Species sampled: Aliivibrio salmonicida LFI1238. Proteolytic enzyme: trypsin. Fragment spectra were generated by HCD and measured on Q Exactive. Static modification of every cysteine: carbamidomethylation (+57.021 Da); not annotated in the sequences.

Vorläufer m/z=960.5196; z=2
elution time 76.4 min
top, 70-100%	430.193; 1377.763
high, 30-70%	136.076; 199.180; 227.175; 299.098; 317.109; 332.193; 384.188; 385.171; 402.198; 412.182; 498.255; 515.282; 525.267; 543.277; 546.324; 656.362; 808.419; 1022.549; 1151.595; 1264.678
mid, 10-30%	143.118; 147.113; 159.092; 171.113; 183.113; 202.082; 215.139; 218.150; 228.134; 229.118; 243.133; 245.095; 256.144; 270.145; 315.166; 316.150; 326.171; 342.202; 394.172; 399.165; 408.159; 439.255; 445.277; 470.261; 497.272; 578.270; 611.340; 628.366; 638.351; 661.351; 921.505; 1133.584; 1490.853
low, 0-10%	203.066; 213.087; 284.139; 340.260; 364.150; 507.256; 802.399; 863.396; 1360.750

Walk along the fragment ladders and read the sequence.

The precursor sits at m/z 960.5196 with charge 2+, so the neutral mass is 1919.025 Da.

With water plus a proton (19.018) as the starting point, the y ladder from the C-terminus reads:
y1 147.113: +128.095 = K
y2 218.150: +71.037 = A
y3 332.193: +114.043 = N
y4 445.277: +113.084 = L/I
y5 546.324: +101.047 = T
y6 661.351: +115.027 = D
y7 808.419: +147.068 = F
y8 921.505: +113.086 = L/I
y9 1022.549: +101.044 = T
y10 1151.595: +129.046 = E
y11 1264.678: +113.083 = L/I
y12 1377.763: +113.085 = L/I
y13 1490.853: +113.090 = L/I
The gap from the last y ion to the whole peptide (MH+) is 429.18, which corresponds to an unassigned stretch

The b ions, taken from the N-terminus, build up from a proton (1.007):
b ion 202.082: +201.075 = possibly N + S
b ion 317.109: +115.027 = D
b ion 430.193: +113.084 = L/I
b ion 543.277: +113.084 = L/I
b ion 656.362: +113.085 = L/I

These singly charged ions give only part of the sequence: (201.075 Da)DLLLLETLFDTLNAK. L is written for L/I.

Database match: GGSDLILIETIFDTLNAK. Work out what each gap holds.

201.075 Da is GGS, whose residues add up to 201.075.
The whole peptide comes to 1919.025 Da, against 1919.025 measured.

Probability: 0.99
Fragment ions: [(147.113, "y1"), (218.150, "y2"), (332.193, "y3"), (445.277, "y4"), (546.324, "y5"), (661.351, "y6"), (808.419, "y7"), (921.505, "y8"), (1022.549, "y9"), (1151.595, "y10"), (1264.678, "y11"), (1377.763, "y12"), (1490.853, "y13"), (202.082, "b3"), (317.109, "b4"), (430.193, "b5"), (543.277, "b6"), (656.362, "b7"), (315.166, "y3-NH3"), (1133.584, "y10-H2O"), (299.098, "b4-H2O"), (412.182, "b5-H2O"), (525.267, "b6-H2O"), (638.351, "b7-H2O"), (402.198, "a5"), (515.282, "a6"), (628.366, "a7"), (199.180, "LI-CO internal"), (203.066, "SD internal"), (215.139, "TI internal"), (227.175, "LI internal"), (228.134, "LN internal"), (229.118, "DL internal"), (243.133, "IE internal"), (316.150, "SDL internal"), (340.260, "LIL internal"), (342.202, "DLI internal"), (364.150, "FDT internal")]